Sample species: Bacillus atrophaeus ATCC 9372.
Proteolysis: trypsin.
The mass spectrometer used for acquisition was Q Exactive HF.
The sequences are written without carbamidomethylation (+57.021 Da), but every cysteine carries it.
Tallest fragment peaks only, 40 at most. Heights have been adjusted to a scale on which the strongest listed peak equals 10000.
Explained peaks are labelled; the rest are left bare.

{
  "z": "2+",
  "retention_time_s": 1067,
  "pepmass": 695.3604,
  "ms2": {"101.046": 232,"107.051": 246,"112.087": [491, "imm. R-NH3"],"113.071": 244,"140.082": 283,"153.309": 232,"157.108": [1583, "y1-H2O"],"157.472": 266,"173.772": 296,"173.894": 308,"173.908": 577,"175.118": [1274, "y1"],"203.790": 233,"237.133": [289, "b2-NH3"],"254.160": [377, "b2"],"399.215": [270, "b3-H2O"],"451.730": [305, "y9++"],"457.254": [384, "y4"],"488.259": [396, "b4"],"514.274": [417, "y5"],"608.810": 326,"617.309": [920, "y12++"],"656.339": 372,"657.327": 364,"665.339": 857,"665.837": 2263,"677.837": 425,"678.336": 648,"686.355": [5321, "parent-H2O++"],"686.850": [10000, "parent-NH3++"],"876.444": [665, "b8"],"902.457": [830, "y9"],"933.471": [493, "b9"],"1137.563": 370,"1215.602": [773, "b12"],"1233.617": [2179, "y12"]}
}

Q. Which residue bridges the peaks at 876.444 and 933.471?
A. The step is 57.027; glycine (G) has residue mass 57.021 and matches it.

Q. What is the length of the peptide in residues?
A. Its length is 13 residues.

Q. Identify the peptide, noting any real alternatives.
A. RPYAPGPHGPGQR (firm)

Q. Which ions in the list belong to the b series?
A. b2, b4, b8, b9 and b12.